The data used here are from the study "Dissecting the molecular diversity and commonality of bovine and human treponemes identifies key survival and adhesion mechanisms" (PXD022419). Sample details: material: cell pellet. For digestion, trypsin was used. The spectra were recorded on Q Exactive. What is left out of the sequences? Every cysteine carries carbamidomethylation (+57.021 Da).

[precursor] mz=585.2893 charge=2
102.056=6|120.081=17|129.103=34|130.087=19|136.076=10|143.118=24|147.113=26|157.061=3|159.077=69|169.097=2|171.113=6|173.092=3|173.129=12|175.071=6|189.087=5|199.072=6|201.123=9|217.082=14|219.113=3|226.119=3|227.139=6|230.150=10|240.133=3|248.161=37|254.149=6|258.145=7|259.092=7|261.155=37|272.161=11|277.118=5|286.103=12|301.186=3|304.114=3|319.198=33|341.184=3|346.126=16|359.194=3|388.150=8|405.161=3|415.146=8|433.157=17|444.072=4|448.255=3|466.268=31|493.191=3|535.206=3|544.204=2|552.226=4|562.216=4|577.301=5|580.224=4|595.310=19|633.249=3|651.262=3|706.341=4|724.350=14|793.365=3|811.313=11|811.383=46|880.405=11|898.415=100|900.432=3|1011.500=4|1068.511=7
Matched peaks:
ion	m/z
y1 +K	147.11
y2 +T	248.16
y3 +A	319.20
y4 +F	466.27
y5 +E	595.31
y6 +E	724.35
y7 +S	811.38
y8 +S	898.42
y9 +L	1011.50
b2 +TG	159.08
b3 +L	272.16
b4 +S	359.19
y1-H2O	129.10
y1-NH3	130.09
y2-H2O	230.15
y3-H2O	301.19
y4-H2O	448.26
y5-H2O	577.30
y6-H2O	706.34
y7-H2O	793.37
y8-H2O	880.41
b3-H2O	254.15
b4-H2O	341.18
internal GL-CO	143.12
internal SS-H2O	157.06
internal GL	171.11
internal AT	173.09
internal LS-CO	173.13
internal SS	175.07
internal SE-CO	189.09
internal SE-H2O	199.07
internal LS	201.12
internal SE	217.08
internal FA	219.11
internal GLS-H2O	240.13
internal GLS	258.15
internal EE	259.09
internal EF	277.12
internal SSE-H2O	286.10
internal SSE	304.11
internal SEE	346.13
internal SSEE	433.16
internal SEEF	493.19
imm. E	102.06
imm. F	120.08
Assignment: TGLSSEEFATK
Match confidence: almost certain, 99%
Modified residues: none
Elemental formula: C50H80N12O20
Theoretical neutral mass: 1168.5612 Da
Mass error: +2.4 ppm
Bond coverage: 9 of 10
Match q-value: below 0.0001